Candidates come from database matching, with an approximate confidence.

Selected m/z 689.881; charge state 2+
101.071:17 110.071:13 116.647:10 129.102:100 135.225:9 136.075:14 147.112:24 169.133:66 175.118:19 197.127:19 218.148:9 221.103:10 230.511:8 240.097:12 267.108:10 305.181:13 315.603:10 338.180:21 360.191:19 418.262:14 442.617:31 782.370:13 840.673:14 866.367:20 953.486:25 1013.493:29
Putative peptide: KTPVYVGSELSAK [probable, 90%]
PTMs: none
Monoisotopic mass: 1377.7504 Da
Backbone bonds with an ion: 5 of 12
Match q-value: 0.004
Protein: Uncharacterized protein (HMPREF9195_02279, A0AA87TE37)
Marked peaks:
| m/z | ion |
|---|---|
| 147.112 | y1 |
| 218.148 | y2 |
| 305.181 | y3 |
| 418.262 | y4 |
| 953.486 | y9 |
| 129.102 | y1-H2O |
| 136.075 | immonium Y |

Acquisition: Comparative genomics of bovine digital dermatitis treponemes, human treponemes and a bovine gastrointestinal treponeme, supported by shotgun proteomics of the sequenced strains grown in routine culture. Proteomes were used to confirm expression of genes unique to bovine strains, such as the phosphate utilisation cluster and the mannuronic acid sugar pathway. Conditions of this sample: material: cell pellet. Digest: trypsin. Acquired on Q Exactive.